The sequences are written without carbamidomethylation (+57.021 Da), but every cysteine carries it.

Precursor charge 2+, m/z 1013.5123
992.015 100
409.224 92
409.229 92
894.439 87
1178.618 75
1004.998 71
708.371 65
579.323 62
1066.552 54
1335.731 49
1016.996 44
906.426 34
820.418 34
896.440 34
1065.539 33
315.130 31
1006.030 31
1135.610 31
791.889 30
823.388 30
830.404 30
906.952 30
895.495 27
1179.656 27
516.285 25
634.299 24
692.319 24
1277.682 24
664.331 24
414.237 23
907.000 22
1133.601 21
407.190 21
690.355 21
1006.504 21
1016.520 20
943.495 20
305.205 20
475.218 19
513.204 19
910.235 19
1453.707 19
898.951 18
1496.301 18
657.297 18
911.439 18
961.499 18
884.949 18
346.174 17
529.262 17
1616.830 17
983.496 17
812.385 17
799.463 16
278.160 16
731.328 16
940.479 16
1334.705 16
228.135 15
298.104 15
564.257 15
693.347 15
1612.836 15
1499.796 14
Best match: TIAQDYGVLK[Carbamyl]ADEGISFR
Probability: 0.90
Formula: C89H140N24O30 | Monoisotopic mass: 2025.0167 Da | Bonds covered: 11 of 17 | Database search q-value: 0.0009 | Measured neutral mass: 2025.010 Da | Order not shown by the fragments: T1-Q4, G14-I15, S16-R18
Matched peaks: 315.130 -> int. AQD; 409.224 -> y3; 414.237 -> b4; 529.262 -> b5; 579.323 -> y5; 664.331 -> a6; 690.355 -> y6-H2O; 692.319 -> b6; 708.371 -> y6; 731.328 -> b7-H2O; 823.388 -> y7; 830.404 -> b8-H2O; 894.439 -> y8; 943.495 -> b9-H2O; 961.499 -> b9; 1004.998 -> precursor-NH3^2; 1065.539 -> y9; 1178.618 -> y10; 1277.682 -> y11; 1334.705 -> y12

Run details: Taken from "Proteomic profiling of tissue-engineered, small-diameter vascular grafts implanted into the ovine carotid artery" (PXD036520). Sampled organism(s): Ovis aries. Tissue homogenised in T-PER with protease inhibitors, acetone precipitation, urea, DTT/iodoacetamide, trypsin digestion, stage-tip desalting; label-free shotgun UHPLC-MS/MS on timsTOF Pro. The peptides result from digestion with trypsin. Instrument | timsTOF Pro.